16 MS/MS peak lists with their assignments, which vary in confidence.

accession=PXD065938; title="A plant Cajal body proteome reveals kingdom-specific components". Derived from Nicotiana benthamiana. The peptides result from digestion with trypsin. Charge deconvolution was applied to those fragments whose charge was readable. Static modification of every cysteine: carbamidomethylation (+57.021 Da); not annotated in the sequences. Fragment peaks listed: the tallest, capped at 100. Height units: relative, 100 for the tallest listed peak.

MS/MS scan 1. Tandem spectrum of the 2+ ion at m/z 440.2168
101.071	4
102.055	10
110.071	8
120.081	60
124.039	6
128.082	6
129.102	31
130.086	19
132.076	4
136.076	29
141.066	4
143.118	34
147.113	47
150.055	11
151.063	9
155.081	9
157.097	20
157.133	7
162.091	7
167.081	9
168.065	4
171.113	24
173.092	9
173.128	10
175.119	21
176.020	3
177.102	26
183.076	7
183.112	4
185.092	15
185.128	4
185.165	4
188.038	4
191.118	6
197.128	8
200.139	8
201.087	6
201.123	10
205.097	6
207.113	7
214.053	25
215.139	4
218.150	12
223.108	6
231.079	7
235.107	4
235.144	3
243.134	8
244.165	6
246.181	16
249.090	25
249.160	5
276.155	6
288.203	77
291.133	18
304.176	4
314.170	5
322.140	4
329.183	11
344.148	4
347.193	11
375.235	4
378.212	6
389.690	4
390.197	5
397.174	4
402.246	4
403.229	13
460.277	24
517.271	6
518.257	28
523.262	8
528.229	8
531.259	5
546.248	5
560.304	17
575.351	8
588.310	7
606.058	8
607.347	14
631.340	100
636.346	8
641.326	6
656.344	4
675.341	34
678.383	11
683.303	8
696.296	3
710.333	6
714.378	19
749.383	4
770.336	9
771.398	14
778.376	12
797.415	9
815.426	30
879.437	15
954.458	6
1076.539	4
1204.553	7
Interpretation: TM[Oxidation]LDDLR (prob. 95%)
Assigned peaks: [(175.119, "y1"), (288.203, "y2"), (403.229, "y3"), (518.257, "y4"), (631.340, "y5"), (778.376, "y6"), (389.690, "y6 2+"), (249.090, "b2"), (714.378, "y6-CH4SO"), (185.092, "b2-CH4SO"), (231.079, "b2-H2O"), (528.229, "b5-CH4SO"), (344.148, "int LDD")]

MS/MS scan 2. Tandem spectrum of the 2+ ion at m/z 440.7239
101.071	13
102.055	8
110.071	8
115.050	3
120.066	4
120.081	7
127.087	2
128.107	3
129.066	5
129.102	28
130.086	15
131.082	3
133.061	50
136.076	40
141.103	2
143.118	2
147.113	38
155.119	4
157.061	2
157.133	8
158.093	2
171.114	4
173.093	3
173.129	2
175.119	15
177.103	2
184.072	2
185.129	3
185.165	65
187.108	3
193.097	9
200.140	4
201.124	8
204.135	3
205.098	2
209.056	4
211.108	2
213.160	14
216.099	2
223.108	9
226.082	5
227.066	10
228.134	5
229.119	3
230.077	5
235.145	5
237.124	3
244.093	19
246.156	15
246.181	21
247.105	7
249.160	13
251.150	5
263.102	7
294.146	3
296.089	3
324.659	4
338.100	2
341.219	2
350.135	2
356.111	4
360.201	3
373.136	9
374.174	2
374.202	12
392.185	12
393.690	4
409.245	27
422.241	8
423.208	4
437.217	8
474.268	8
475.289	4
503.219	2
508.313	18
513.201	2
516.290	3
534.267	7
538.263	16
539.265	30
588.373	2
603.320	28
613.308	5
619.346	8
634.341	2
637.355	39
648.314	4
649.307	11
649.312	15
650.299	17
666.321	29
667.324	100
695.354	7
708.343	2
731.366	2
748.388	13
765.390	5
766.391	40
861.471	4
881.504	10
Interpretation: DQEVYVK (prob. 85%) / something unlisted (prob. 15%)
Assigned peaks: [(147.113, "y1"), (246.181, "y2"), (409.245, "y3"), (508.313, "y4"), (637.355, "y5"), (244.093, "b2"), (373.136, "b3"), (129.102, "y1-H2O"), (130.086, "y1-NH3"), (619.346, "y5-H2O"), (748.388, "y6-NH3"), (374.202, "y6-H2O 2+"), (226.082, "b2-H2O"), (227.066, "b2-NH3"), (356.111, "b3-NH3"), (216.099, "a2"), (101.071, "imm. Q"), (102.055, "imm. E"), (136.076, "imm. Y")]

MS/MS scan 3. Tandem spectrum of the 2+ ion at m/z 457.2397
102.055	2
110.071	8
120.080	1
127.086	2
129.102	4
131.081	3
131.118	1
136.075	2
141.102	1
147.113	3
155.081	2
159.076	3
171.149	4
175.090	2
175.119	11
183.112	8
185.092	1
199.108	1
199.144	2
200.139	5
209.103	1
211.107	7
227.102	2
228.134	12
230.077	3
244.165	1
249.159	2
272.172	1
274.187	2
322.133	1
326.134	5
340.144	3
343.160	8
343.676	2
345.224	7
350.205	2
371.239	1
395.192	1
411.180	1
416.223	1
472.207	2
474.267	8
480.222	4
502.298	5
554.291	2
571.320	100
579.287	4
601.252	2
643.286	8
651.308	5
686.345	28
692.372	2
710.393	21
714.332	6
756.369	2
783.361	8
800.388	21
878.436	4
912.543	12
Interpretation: LNDPEAVR (prob. 98%)
Assigned peaks: [(175.119, "y1"), (274.187, "y2"), (345.224, "y3"), (474.267, "y4"), (571.320, "y5"), (686.345, "y6"), (343.676, "y6 2+"), (800.388, "y7"), (228.134, "b2"), (343.160, "b3"), (554.291, "y5-NH3"), (783.361, "y7-NH3"), (211.107, "b2-NH3"), (326.134, "b3-NH3"), (200.139, "a2"), (199.108, "int PE-CO"), (227.102, "int PE"), (230.077, "int ND"), (102.055, "imm. E")]

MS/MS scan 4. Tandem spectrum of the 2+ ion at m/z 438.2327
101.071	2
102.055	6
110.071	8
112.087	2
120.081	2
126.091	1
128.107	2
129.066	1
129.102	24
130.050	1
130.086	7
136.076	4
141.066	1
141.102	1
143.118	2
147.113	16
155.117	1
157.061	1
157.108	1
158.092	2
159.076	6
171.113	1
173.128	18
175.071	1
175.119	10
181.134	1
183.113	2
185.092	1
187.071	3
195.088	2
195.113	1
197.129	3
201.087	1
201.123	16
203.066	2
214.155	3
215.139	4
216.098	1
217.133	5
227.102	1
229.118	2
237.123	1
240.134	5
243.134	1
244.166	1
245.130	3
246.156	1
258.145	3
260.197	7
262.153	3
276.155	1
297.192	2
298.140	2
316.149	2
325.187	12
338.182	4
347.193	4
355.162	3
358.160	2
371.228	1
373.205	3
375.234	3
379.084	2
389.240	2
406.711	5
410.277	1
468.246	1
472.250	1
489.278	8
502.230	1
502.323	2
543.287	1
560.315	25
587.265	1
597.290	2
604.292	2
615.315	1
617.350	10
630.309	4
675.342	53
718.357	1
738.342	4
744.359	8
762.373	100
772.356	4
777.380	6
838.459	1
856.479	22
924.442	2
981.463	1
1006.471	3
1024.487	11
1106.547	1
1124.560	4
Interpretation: ISDANLSR (prob. 99%)
Assigned peaks: [(175.119, "y1"), (262.153, "y2"), (375.234, "y3"), (489.278, "y4"), (560.315, "y5"), (675.342, "y6"), (762.373, "y7"), (201.123, "b2"), (316.149, "b3"), (157.108, "y1-H2O"), (158.092, "y1-NH3"), (472.250, "y4-NH3"), (543.287, "y5-NH3"), (744.359, "y7-H2O"), (183.113, "b2-H2O"), (298.140, "b3-H2O"), (597.290, "b6-NH3"), (173.128, "a2"), (159.076, "int DA-CO"), (175.071, "int SD-CO"), (187.071, "int DA"), (203.066, "int SD"), (112.087, "imm. R-NH3")]

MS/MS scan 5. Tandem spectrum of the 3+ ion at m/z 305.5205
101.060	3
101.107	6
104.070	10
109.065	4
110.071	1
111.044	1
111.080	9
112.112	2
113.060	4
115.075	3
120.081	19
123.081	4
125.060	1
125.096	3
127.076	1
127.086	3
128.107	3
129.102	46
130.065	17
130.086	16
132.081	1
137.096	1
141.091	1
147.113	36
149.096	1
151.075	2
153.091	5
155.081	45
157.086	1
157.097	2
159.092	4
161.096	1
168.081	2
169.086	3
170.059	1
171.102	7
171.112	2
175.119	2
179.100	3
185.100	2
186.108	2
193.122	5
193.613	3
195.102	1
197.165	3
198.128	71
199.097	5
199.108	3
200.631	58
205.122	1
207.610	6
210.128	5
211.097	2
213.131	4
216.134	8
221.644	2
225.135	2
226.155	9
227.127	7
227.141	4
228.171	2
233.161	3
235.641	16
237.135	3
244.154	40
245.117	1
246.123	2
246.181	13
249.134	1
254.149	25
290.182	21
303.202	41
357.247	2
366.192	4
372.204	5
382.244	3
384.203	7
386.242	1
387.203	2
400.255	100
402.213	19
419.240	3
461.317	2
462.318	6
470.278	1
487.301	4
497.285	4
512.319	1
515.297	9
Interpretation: KSWLPGVK (prob. 45%) / KSWIPGVK (prob. 45%)
The I/L forms fit the peaks equally well.
Assigned peaks for the first candidate: [(147.113, "y1"), (246.181, "y2"), (303.202, "y3"), (400.255, "y4"), (200.631, "y4 2+"), (216.134, "b2"), (402.213, "b3"), (515.297, "b4"), (129.102, "y1-H2O"), (130.086, "y1-NH3"), (228.171, "y2-H2O"), (382.244, "y4-H2O"), (199.108, "b2-NH3"), (384.203, "b3-H2O"), (497.285, "b4-H2O"), (101.107, "a1"), (487.301, "a4"), (127.086, "int PG-CO"), (155.081, "int PG"), (157.097, "int GV"), (254.149, "int PGV"), (387.203, "int SWL"), (159.092, "imm. W")]

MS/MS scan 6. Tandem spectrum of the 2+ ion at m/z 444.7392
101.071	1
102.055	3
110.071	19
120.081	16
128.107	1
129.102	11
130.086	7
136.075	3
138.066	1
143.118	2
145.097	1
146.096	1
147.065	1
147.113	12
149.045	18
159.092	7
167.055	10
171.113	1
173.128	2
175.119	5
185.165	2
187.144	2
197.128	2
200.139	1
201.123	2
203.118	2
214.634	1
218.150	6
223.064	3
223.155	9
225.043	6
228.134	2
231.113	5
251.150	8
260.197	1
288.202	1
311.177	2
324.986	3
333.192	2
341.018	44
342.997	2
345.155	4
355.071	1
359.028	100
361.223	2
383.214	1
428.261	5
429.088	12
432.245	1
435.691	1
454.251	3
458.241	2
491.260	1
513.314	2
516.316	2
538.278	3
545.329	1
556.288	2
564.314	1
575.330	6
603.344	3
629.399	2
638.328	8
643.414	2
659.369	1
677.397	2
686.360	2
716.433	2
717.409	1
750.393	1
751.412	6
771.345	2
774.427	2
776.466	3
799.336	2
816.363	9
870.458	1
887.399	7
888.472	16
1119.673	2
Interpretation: HLFGTWK (prob. 85%) / something unlisted (prob. 15%)
Assigned peaks: [(147.113, "y1"), (333.192, "y2"), (491.260, "y4"), (638.328, "y5"), (751.412, "y6"), (251.150, "b2"), (556.288, "b5"), (129.102, "y1-H2O"), (130.086, "y1-NH3"), (538.278, "b5-H2O"), (223.155, "a2"), (888.472, "parent"), (345.155, "int GTW"), (110.071, "imm. H"), (120.081, "imm. F"), (159.092, "imm. W")]

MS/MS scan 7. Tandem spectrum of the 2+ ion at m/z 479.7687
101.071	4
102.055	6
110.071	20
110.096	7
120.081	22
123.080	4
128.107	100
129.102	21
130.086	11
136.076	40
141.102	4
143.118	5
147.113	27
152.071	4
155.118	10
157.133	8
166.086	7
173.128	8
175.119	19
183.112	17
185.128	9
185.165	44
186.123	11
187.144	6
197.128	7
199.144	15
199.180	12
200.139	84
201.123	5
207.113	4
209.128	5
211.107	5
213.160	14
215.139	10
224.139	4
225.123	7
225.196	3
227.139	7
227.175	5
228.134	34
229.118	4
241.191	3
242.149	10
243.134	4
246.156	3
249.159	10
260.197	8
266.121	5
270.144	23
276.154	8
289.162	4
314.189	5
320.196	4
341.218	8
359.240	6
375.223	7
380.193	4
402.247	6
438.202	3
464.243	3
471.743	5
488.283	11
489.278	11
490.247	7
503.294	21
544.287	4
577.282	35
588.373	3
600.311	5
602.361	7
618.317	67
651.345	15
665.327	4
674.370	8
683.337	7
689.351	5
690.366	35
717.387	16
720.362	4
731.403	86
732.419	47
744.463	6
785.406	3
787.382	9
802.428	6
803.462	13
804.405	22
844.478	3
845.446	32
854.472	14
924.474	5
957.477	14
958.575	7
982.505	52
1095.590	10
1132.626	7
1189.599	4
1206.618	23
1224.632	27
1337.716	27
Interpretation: NLIDTINR (prob. 98%)
Assigned peaks: [(175.119, "y1"), (289.162, "y2"), (402.247, "y3"), (503.294, "y4"), (618.317, "y5"), (731.403, "y6"), (228.134, "b2"), (341.218, "b3"), (600.311, "y5-H2O"), (211.107, "b2-NH3"), (200.139, "a2")]

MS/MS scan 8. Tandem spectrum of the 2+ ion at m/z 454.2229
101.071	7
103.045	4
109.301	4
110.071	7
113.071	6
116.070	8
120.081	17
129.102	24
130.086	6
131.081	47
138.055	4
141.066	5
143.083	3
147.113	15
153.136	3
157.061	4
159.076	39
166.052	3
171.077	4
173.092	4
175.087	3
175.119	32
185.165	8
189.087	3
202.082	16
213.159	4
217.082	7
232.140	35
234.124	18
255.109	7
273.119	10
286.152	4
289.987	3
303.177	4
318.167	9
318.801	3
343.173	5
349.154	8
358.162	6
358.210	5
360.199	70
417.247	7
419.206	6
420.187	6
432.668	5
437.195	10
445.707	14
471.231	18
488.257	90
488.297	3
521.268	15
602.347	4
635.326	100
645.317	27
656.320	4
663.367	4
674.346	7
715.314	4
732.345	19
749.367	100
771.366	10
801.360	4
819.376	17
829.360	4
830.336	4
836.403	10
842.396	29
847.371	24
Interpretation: ASNFQQGR (prob. 98%)
Assigned peaks: [(175.119, "y1"), (232.140, "y2"), (360.199, "y3"), (488.257, "y4"), (635.326, "y5"), (318.167, "y5 2+"), (749.367, "y6"), (836.403, "y7"), (159.076, "b2"), (273.119, "b3"), (420.187, "b4"), (343.173, "y3-NH3"), (471.231, "y4-NH3"), (732.345, "y6-NH3"), (819.376, "y7-NH3"), (141.066, "b2-H2O"), (255.109, "b3-H2O"), (715.314, "b7-H2O"), (131.081, "a2"), (445.707, "parent-NH3 2+"), (202.082, "int SN"), (101.071, "imm. Q"), (120.081, "imm. F")]

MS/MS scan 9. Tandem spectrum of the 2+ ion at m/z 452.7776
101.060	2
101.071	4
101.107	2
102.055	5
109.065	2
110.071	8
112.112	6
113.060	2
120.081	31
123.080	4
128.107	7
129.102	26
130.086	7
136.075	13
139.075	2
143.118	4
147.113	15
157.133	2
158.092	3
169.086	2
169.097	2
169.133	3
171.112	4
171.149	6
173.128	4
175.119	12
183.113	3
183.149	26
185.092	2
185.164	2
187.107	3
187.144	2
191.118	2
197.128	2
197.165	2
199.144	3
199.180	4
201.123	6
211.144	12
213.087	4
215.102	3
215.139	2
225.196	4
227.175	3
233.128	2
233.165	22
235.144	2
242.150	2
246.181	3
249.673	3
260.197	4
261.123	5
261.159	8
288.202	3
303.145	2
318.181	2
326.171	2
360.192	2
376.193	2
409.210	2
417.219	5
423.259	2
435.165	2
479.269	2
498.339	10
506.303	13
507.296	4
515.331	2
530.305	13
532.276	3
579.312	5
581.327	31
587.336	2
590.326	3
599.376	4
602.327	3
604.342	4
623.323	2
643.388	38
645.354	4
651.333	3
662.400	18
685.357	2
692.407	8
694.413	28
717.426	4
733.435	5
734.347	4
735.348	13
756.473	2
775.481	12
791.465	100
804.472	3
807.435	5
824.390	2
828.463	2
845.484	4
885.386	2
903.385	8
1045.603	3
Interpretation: LPIGTYLK (prob. 85%) / something unlisted (prob. 15%)
Assigned peaks: [(147.113, "y1"), (260.197, "y2"), (423.259, "y3"), (581.327, "y5"), (694.413, "y6"), (791.465, "y7"), (211.144, "b2"), (645.354, "b6"), (129.102, "y1-H2O"), (130.086, "y1-NH3"), (183.149, "a2"), (532.276, "int PIGTY"), (101.107, "imm. K"), (136.075, "imm. Y")]

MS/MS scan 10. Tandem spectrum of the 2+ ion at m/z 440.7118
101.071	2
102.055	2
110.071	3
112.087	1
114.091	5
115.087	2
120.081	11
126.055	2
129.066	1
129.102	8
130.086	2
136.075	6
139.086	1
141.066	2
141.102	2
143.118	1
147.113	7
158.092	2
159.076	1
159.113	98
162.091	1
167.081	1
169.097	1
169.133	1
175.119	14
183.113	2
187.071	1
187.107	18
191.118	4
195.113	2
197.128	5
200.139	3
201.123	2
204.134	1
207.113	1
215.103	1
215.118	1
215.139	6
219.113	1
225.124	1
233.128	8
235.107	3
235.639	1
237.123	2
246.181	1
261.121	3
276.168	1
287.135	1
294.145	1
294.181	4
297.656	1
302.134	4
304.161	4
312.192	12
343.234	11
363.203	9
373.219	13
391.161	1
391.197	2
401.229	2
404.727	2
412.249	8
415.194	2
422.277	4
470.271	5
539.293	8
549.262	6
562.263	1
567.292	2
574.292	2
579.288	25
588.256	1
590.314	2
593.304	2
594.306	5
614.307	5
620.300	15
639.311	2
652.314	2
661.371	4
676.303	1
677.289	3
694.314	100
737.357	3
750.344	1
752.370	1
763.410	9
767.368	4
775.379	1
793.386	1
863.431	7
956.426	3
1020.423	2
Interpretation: SVDFQER (prob. 75%) / something unlisted (prob. 25%)
Assigned peaks: [(175.119, "y1"), (304.161, "y2"), (579.288, "y4"), (694.314, "y5"), (793.386, "y6"), (187.107, "b2"), (302.134, "b3"), (158.092, "y1-NH3"), (287.135, "y2-NH3"), (415.194, "y3-NH3"), (562.263, "y4-NH3"), (676.303, "y5-H2O"), (677.289, "y5-NH3"), (775.379, "y6-H2O"), (169.097, "b2-H2O"), (159.113, "a2"), (215.103, "int VD"), (391.161, "int DFQ"), (101.071, "imm. Q"), (102.055, "imm. E"), (112.087, "imm. R-NH3"), (120.081, "imm. F")]

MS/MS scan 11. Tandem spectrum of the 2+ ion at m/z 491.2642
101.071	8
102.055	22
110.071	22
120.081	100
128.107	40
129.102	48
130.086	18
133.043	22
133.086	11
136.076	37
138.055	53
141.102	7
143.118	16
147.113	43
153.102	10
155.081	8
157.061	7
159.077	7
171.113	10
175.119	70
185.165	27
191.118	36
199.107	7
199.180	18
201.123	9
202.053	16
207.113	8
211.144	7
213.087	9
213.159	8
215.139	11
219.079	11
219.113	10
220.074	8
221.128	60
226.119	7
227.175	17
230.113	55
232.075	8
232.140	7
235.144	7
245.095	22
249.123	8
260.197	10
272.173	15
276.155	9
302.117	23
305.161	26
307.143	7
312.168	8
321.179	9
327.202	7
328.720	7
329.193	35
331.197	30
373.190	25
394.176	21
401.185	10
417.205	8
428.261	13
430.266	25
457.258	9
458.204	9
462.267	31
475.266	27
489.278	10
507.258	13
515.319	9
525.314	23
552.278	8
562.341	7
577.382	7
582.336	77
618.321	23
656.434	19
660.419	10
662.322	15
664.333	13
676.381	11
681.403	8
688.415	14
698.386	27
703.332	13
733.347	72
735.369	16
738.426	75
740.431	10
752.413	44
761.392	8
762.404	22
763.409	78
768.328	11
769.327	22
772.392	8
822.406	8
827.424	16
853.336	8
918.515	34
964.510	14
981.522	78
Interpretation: none found

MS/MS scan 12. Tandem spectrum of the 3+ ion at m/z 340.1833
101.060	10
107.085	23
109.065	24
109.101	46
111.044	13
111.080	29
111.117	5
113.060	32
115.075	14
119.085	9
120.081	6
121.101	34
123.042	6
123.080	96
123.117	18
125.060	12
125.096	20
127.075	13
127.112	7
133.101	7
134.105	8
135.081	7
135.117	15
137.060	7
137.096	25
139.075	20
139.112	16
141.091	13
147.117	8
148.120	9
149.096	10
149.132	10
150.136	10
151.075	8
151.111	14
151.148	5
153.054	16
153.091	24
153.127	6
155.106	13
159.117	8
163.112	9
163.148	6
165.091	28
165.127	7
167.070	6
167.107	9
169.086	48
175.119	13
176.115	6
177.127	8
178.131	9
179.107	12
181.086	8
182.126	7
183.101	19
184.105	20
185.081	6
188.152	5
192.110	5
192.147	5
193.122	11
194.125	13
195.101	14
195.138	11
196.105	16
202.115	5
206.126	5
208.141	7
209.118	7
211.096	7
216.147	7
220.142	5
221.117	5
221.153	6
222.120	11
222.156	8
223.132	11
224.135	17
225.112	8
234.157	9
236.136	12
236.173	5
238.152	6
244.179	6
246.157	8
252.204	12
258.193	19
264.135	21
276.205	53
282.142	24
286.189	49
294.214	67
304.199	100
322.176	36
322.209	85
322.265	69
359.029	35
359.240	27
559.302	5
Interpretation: not identified

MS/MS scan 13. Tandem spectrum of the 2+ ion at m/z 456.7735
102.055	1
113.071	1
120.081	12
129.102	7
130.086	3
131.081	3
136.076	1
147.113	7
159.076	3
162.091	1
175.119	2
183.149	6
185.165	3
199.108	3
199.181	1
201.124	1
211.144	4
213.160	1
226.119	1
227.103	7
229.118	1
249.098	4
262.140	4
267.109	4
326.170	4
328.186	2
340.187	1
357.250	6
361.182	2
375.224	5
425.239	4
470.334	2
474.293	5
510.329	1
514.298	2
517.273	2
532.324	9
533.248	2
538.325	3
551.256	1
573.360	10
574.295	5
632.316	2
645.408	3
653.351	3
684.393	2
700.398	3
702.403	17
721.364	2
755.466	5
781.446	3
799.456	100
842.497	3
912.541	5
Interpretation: LPEVVLDK (prob. 98%)
Assigned peaks: [(147.113, "y1"), (262.140, "y2"), (375.224, "y3"), (474.293, "y4"), (573.360, "y5"), (702.403, "y6"), (799.456, "y7"), (211.144, "b2"), (340.187, "b3"), (538.325, "b5"), (129.102, "y1-H2O"), (130.086, "y1-NH3"), (684.393, "y6-H2O"), (781.446, "y7-H2O"), (183.149, "a2"), (510.329, "a5"), (912.541, "parent"), (185.165, "int VL-CO"), (199.108, "int PE-CO"), (201.124, "int EV-CO"), (213.160, "int VL"), (227.103, "int PE"), (229.118, "int EV"), (326.170, "int PEV"), (328.186, "int EVV"), (425.239, "int PEVV"), (653.351, "int PEVVLD"), (102.055, "imm. E")]

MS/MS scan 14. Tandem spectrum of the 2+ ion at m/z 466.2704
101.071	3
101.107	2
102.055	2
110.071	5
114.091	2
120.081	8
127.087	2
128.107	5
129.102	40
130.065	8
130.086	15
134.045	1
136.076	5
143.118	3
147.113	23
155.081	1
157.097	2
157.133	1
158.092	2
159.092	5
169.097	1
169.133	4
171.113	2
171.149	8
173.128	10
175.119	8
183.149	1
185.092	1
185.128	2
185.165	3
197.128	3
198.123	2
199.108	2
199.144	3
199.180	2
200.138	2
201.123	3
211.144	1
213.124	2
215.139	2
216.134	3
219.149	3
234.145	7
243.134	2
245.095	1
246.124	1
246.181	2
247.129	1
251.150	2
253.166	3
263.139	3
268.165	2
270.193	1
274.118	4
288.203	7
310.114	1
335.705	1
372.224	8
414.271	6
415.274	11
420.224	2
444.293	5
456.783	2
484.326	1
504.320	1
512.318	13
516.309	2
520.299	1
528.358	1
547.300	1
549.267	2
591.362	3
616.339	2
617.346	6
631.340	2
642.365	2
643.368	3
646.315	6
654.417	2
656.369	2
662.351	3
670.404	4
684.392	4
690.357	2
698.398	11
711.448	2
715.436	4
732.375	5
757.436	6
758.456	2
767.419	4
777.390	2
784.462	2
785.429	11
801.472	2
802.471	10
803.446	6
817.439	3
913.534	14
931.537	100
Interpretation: LRIEWSK (prob. 99%)
Assigned peaks: [(147.113, "y1"), (234.145, "y2"), (420.224, "y3"), (549.267, "y4"), (662.351, "y5"), (270.193, "b2"), (512.318, "b4"), (698.398, "b5"), (785.429, "b6"), (129.102, "y1-H2O"), (130.086, "y1-NH3"), (216.134, "y2-H2O"), (253.166, "b2-NH3"), (767.419, "b6-H2O"), (484.326, "a4"), (670.404, "a5"), (757.436, "a6"), (931.537, "parent"), (101.107, "imm. K"), (102.055, "imm. E"), (159.092, "imm. W")]

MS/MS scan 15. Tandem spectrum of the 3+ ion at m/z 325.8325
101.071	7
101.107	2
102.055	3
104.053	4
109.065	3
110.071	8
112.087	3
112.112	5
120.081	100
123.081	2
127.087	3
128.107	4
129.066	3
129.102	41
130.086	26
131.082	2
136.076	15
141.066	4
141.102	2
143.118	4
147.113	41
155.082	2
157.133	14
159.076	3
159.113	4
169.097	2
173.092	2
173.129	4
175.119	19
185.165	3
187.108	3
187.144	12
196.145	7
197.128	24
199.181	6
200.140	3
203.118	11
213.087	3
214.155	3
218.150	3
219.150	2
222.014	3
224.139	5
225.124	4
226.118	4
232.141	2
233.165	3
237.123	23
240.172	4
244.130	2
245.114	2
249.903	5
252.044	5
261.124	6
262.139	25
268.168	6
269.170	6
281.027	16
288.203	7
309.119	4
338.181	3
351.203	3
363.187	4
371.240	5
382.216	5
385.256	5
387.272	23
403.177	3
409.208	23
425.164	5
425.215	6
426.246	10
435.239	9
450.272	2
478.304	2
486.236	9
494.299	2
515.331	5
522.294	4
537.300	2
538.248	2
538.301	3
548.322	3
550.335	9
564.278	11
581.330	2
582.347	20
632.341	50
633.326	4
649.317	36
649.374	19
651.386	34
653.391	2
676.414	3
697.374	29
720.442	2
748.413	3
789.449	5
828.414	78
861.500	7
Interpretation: FMDRPPGR (prob. 95%)
Assigned peaks: [(175.119, "y1"), (232.141, "y2"), (426.246, "y4"), (582.347, "y5"), (697.374, "y6"), (828.414, "y7"), (403.177, "int MDR"), (104.053, "imm. M"), (112.087, "imm. R-NH3"), (120.081, "imm. F")]

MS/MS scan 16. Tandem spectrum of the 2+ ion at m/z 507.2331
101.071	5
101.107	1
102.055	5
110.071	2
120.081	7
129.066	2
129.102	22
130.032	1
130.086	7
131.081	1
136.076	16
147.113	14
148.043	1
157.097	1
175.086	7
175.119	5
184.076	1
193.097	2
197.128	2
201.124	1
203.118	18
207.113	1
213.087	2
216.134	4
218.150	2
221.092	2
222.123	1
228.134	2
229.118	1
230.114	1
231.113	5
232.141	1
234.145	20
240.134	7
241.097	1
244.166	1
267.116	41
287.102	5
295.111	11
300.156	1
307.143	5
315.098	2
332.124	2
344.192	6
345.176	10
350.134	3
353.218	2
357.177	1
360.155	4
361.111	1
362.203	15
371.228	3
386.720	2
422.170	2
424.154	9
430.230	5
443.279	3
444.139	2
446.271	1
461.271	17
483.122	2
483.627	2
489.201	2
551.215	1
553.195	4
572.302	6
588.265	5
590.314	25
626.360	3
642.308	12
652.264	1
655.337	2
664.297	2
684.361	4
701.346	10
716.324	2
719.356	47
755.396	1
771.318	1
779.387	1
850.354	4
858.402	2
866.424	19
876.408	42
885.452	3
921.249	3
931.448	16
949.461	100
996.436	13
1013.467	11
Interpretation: M[Oxidation]FEEVQSK (prob. 99%)
Assigned peaks: [(147.113, "y1"), (234.145, "y2"), (362.203, "y3"), (461.271, "y4"), (590.314, "y5"), (719.356, "y6"), (866.424, "y7"), (295.111, "b2"), (424.154, "b3"), (553.195, "b4"), (652.264, "b5"), (129.102, "y1-H2O"), (130.086, "y1-NH3"), (216.134, "y2-H2O"), (344.192, "y3-H2O"), (345.176, "y3-NH3"), (572.302, "y5-H2O"), (701.346, "y6-H2O"), (231.113, "b2-CH4SO"), (360.155, "b3-CH4SO"), (489.201, "b4-CH4SO"), (588.265, "b5-CH4SO"), (716.324, "b6-CH4SO"), (267.116, "a2"), (201.124, "int EV-CO"), (228.134, "int VQ"), (229.118, "int EV"), (357.177, "int EVQ"), (101.071, "imm. Q"), (101.107, "imm. K"), (102.055, "imm. E"), (120.081, "imm. F")]